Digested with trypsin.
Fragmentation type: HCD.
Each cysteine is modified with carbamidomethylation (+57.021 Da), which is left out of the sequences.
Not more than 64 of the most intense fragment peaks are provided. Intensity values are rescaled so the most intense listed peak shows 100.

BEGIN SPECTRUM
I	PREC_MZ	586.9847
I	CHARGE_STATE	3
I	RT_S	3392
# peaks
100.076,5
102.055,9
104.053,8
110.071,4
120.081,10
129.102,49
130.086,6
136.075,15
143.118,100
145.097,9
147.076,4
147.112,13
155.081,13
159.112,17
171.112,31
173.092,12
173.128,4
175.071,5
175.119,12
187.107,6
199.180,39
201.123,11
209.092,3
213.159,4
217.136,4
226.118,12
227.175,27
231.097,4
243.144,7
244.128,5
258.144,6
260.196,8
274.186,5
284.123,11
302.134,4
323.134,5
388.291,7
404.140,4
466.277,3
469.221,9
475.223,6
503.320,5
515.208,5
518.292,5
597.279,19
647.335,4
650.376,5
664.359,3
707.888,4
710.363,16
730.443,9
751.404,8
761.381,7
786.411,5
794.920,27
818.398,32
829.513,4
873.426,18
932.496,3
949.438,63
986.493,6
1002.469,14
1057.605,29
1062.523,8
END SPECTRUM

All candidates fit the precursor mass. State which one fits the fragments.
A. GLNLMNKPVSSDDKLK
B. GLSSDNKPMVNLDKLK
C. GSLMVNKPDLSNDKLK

Choose B, GLSSDNKPMVNLDKLK.

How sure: 0.99
Ions assigned: imm(M) = 104.053, y1-H2O = 129.102, y1-NH3 = 130.086, a2 = 143.118, y1 = 147.112, b2 = 171.112, b3 = 258.144, y2 = 260.196, y3 = 388.291, internal SSDN = 404.140, y4 = 503.320, y11 2+ = 650.376, y12 2+ = 707.888, y6 = 730.443, y13 2+ = 751.404, y14-NH3 2+ = 786.411, y14 2+ = 794.920, y7 = 829.513, y9 = 1057.605